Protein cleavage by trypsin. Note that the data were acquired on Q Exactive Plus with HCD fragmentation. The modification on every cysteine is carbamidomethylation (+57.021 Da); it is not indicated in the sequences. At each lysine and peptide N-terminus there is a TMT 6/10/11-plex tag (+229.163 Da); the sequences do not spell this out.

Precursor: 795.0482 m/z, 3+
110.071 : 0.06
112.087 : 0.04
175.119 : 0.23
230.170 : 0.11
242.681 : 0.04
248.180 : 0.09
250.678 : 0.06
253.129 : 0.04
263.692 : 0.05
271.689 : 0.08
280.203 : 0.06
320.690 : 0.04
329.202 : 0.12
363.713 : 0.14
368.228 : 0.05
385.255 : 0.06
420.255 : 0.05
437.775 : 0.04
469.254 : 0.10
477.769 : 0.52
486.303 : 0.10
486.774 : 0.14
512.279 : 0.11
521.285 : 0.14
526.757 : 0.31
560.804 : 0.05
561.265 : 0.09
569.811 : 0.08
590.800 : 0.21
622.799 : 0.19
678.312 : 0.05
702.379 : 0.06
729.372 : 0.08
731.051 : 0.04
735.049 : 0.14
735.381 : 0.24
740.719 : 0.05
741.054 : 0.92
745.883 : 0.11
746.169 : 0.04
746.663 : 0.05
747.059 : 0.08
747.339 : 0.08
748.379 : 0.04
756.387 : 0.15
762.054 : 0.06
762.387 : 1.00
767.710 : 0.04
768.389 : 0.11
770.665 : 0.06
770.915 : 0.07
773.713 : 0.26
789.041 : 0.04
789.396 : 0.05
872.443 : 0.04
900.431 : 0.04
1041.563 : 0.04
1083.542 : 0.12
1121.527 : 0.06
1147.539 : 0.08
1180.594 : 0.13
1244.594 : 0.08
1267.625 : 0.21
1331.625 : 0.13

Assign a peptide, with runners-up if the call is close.
RRDS(+79.97)LDSPPNM(+15.99)SSETPLR
How sure: 99%

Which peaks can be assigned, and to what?
112.087 -> R-NH3 immonium; 175.119 -> y(1); 230.170 -> cleaved tag; 271.689 -> b(2) 2+; 320.690 -> b(3)-NH3 2+; 329.202 -> b(3) 2+; 363.713 -> b(4)-H3PO4 2+; 368.228 -> y(3)-NH3; 385.255 -> y(3); 420.255 -> b(5)-H3PO4 2+; 477.769 -> b(6)-H3PO4 2+; 486.303 -> y(4); 521.285 -> b(7)-H3PO4 2+; 526.757 -> b(6) 2+; 561.265 -> b(7)-H2O 2+; 569.811 -> b(8)-H3PO4 2+; 590.800 -> y(11)-CH4SO 2+; 622.799 -> y(11) 2+; 702.379 -> y(6); 762.387 -> precursor-H3PO4 3+; 773.713 -> precursor-CH4SO 3+; 789.041 -> precursor-H2O 3+; 872.443 -> y(8)-CH4SO; 900.431 -> b(14)-H3PO4 2+; 1041.563 -> b(7)-H3PO4; 1083.542 -> y(10)-CH4SO; 1121.527 -> b(7)-H2O; 1147.539 -> y(10); 1180.594 -> y(11)-CH4SO; 1244.594 -> y(11); 1267.625 -> y(12)-CH4SO; 1331.625 -> y(12)

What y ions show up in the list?
y1, y3, y4, y6, y10, y11 and y12.